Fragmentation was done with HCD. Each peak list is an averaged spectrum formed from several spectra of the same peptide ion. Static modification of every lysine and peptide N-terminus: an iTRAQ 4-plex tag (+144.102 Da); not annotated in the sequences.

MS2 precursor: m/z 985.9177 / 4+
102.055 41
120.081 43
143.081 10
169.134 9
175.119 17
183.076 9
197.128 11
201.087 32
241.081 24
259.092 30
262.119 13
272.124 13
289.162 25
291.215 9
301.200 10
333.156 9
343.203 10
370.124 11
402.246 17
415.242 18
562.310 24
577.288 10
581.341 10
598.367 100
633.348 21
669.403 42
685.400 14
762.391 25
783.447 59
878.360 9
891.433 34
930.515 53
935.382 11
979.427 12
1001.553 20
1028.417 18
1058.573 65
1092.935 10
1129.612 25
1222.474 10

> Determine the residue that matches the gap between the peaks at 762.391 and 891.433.
The peaks are 129.042 apart, matching glutamate (E) with residue mass 129.043.

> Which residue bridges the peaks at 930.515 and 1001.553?
The residue mass of alanine (A) is 71.037, which matches the gap of 71.038.

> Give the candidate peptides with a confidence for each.
GVNFAEEPMRS(+79.97)DS(+79.97)ENGEEEEAAEAGAFNAPVINR (99%)

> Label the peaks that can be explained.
{"imm(E)": 102.06, "imm(F)": 120.08, "AA internal": 143.08, "PV-CO internal": 169.13, "y1": 175.12, "AE-H2O internal": 183.08, "PV internal": 197.13, "AE internal": 201.09, "EE-H2O internal": 241.08, "EE internal": 259.09, "NF internal": 262.12, "EAA internal": 272.12, "y2": 289.16, "b2": 301.20, "NFA internal": 333.16, "y3": 402.25, "b3": 415.24, "b4": 562.31, "y5-NH3": 581.34, "y5": 598.37, "b5": 633.35, "y6": 669.40, "b6": 762.39, "y7": 783.45, "b14-H3PO4^2+": 878.36, "b7": 891.43, "y8": 930.52, "b15-H3PO4^2+": 935.38, "y9": 1001.55, "b17-H3PO4^2+": 1028.42, "y10": 1058.57, "b18-H3PO4^2+": 1092.94, "y11": 1129.61}

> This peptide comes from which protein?
cAMP-dependent protein kinase type II-beta regulatory subunit (Prkar2b, P31324), residues 73 to 106.

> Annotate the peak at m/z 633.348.
The peak at m/z 633.348 is assigned to b5, which represents the first 5 residues (GVNFA), charge 1+.

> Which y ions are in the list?
y1, y2, y3, y5, y6, y7, y8, y9, y10 and y11.

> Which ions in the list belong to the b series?
b2, b3, b4, b5, b6 and b7.